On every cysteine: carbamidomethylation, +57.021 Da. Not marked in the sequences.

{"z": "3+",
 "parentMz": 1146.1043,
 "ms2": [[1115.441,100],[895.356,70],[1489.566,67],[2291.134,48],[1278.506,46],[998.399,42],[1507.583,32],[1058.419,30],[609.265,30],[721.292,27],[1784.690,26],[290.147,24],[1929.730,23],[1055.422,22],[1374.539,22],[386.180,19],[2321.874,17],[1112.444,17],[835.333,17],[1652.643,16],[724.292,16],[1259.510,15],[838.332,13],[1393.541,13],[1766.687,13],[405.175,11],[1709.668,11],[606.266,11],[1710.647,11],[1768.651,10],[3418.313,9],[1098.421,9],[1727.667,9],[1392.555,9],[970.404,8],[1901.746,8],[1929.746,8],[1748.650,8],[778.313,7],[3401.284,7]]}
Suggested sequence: RGGDGYDGGYGGFDDYGGYNN[Deamidated]YGYGNDGFDDR
Confidence: 65%
Competing matches: RGGDGYDGGYGGFDDYGGYN[Deamidated]NYGYGNDGFDDR 30%
Ions assigned (top candidate): 1115.441 = y10, 895.356 = y8, 1489.566 = b15, 1278.506 = y11, 998.399 = b10, 1507.583 = y13, 1058.419 = y9, 609.265 = y5, 721.292 = b7, 1784.690 = y16, 290.147 = y2, 1929.730 = b19, 1055.422 = b11, 1374.539 = b14, 386.180 = b4, 2321.874 = b22, 1112.444 = b12, 835.333 = b9, 1652.643 = b16, 724.292 = y6, 1259.510 = b13, 838.332 = y7, 1393.541 = y12, 1766.687 = b18, 405.175 = y3, 1709.668 = b17, 606.266 = b6, 1710.647 = y15-NH3, 1098.421 = y10-NH3, 1727.667 = y15, 970.404 = a10, 1901.746 = a19, 1748.650 = b18-H2O, 778.313 = b8

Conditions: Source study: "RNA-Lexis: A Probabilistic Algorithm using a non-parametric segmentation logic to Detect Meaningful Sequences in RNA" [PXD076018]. The sample was taken from Homo sapiens. The proteins underwent trypsin digestion. The instrument used was Orbitrap Exploris 480. Where isotope peaks gave a fragment's charge, it was converted to its singly charged m/z.